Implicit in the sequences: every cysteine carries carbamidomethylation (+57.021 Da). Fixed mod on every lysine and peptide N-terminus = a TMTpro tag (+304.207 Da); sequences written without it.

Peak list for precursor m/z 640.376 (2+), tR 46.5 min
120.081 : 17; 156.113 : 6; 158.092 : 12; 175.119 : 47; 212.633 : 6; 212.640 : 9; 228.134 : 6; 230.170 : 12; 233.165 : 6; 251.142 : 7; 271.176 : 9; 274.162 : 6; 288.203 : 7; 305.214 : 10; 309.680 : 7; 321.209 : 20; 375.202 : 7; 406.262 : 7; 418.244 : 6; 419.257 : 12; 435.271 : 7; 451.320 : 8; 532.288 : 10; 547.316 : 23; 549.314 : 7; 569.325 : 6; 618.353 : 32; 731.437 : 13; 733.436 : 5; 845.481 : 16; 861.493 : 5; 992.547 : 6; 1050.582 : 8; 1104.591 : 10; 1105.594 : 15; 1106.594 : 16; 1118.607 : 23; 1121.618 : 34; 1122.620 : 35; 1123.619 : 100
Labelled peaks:
  120.081 imm. F
  158.092 y1-NH3
  175.119 y1
  271.176 y2-NH3
  288.203 y2
  305.214 whole tag
  375.202 internal INF
  418.244 y3-NH3
  419.257 b1
  435.271 y3
  532.288 y4-NH3
  547.316 b2
  549.314 y4
  618.353 b3
  731.437 b4
  733.436 y6
  845.481 b5
  861.493 y7
  992.547 b6
Candidate peptides:
- NQAINFLR	99%
PTMs: only the fixed ones
Formula: C51[13C]7H95N15[15N]2O15
Theoretical neutral mass: 1278.7369 Da
Intensity explained: 42%
Bond coverage: 7 of 7
Source protein: Charged multivesicular body protein 1B2 (Chmp1b2, G3V6A6)
Organism: Rattus norvegicus
Residues the ladder does not order: none

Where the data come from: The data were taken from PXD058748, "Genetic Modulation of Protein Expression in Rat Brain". The specimen is from Rattus norvegicus. Recorded for this sample: material: whole brain. enzyme=trypsin. Recorded with HCD fragmentation (instrument: Orbitrap Fusion).